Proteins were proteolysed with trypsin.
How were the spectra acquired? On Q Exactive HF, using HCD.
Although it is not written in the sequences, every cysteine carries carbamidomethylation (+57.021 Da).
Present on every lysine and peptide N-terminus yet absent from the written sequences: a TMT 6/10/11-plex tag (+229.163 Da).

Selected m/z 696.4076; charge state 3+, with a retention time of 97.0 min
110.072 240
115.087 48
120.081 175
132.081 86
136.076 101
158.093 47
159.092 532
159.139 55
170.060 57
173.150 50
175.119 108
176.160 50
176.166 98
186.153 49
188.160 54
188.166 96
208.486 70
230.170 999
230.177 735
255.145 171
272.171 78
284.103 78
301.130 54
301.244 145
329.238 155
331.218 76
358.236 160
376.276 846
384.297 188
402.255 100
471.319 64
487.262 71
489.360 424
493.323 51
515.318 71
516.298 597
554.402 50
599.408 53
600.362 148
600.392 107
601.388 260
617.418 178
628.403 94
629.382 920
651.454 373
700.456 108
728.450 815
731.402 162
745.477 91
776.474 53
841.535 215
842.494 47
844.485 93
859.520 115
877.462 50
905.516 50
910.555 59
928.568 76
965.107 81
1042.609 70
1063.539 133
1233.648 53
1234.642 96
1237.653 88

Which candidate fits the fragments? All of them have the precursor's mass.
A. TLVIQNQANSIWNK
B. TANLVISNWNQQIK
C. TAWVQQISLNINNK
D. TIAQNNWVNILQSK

B

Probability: 0.99
Fragment ions: 376.276 (y1), 489.360 (y2), 617.418 (y3), 745.477 (y4), 859.520 (y5), 331.218 (b1), 402.255 (b2), 516.298 (b3), 629.382 (b4), 728.450 (b5), 841.535 (b6), 928.568 (b7), 1042.609 (b8), 599.408 (y3-H2O), 600.392 (y3-NH3), 842.494 (y5-NH3), 910.555 (b7-H2O), 601.388 (a4), 700.456 (a5), 301.130 (internal NW), 159.092 (imm(W)), 230.170 (cleaved tag)